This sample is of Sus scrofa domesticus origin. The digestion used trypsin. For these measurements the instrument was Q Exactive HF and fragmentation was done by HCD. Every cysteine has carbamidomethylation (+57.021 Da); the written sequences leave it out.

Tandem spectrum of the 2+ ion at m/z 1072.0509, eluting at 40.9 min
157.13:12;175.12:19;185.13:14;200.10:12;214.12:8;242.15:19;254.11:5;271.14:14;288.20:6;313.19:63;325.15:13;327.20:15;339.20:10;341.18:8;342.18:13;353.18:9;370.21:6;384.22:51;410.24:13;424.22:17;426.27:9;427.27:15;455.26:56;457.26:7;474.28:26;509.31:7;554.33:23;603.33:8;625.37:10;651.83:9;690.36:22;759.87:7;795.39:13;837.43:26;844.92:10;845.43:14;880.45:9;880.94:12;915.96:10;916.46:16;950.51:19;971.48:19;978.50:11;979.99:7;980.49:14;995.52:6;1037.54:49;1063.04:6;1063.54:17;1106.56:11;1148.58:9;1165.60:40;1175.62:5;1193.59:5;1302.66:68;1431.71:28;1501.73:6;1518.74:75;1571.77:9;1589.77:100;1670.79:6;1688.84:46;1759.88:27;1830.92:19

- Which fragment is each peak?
  175.12: y1 +R, 288.20: y2 +L, 474.28: y3 +W, 603.33: y4 +E, 690.36: y5 +S, 837.43: y6 +F, 950.51: y7 +L, 1037.54: y8 +S, 1165.60: y9 +Q, 1302.66: y10 +H, 651.83: y10^2, 1431.71: y11 +E, 1518.74: y12 +S, 759.87: y12^2, 1589.77: y13 +A, 795.39: y13^2, 1688.84: y14 +V, 844.92: y14^2, 1759.88: y15 +A, 880.45: y15^2, 1830.92: y16 +A, 915.96: y16^2, 979.99: y17^2 +Q, 185.13: b2 +AL, 313.19: b3 +Q, 384.22: b4 +A, 455.26: b5 +A, 554.33: b6 +V, 625.37: b7 +A, 978.50: b10 +SEH, 1106.56: b11 +Q, 1193.59: b12 +S, 457.26: y3-17, 1148.58: y9-17, 1571.77: y13-18, 971.48: y17-17^2, 157.13: a2, 427.27: a5, 1063.04: precursor-18^2, 1063.54: precursor-17^2, 200.10: int(QA), 242.15: int(LQ), 271.14: int(QAA), 370.21: int(QAAV), 845.43: y14^2+i, 880.94: y15^2+i, 916.46: y16^2+i, 980.49: y17^2+i

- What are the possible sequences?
  ALQAAVASEHQSLFSEWLR
Confidence: 99%
Next best: nothing close